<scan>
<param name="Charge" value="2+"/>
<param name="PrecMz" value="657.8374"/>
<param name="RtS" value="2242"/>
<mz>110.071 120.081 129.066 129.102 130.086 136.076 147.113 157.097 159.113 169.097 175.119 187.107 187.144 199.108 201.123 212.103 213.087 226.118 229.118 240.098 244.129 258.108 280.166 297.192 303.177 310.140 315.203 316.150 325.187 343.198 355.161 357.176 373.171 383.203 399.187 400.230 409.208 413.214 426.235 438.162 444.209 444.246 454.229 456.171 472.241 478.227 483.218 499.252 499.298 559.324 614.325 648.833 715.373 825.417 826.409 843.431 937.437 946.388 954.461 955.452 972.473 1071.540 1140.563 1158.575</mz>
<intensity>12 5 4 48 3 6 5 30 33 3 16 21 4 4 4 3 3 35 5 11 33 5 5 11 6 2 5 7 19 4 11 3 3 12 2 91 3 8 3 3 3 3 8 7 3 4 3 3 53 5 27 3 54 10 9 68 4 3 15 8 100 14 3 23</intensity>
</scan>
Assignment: GVSVEQTDVPGAR
Match confidence: 99%
Other candidates: none
PTMs: none
Calculated mass: 1313.6575 Da
Matched intensity: 88%
Bonds covered: 10 of 12
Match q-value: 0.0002
Protein match: SMP domain-containing protein (HID58_011651, A0ABQ8DYU9)
Residues: 85-97
Protein's organism: Brassica napus
Observed mass: 1313.660 Da
Stretches of unproven order: G1-V2, G11-A12
Marked peaks:
* 129.066 = internal-GA
* 129.102 = a2
* 157.097 = b2
* 159.113 = internal-VS-CO
* 169.097 = internal-VS-H2O
* 175.119 = y1
* 187.107 = internal-VS
* 201.123 = internal-VE-CO
* 226.118 = b3-H2O
* 229.118 = internal-VE
* 240.098 = internal-EQ-H2O
* 244.129 = b3
* 258.108 = internal-EQ
* 303.177 = y3
* 315.203 = a4
* 316.150 = internal-SVE
* 325.187 = b4-H2O
* 343.198 = b4
* 357.176 = internal-VEQ
* 383.203 = y4-NH3
* 400.230 = y4
* 413.214 = y8-H2O^2+
* 444.209 = internal-SVEQ
* 444.246 = a5
* 454.229 = b5-H2O
* 472.241 = b5
* 478.227 = y9-NH3^2+
* 499.298 = y5
* 614.325 = y6
* 648.833 = precursor-H2O^2+
* 715.373 = y7
* 825.417 = y8-H2O
* 826.409 = y8-NH3
* 843.431 = y8
* 954.461 = y9-H2O
* 955.452 = y9-NH3
* 972.473 = y9
* 1071.540 = y10
* 1158.575 = y11

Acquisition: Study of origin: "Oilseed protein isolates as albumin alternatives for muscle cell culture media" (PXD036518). Sample conditions: organism: Brassica napus; material: rapeseed protein isolate; extract: alkaline extraction, acid precipitation, soluble at pH 7.2, ultrafiltration 3 kDa. The sample was digested using trypsin. For these measurements the instrument was Orbitrap Exploris 480 and fragmentation was done by HCD.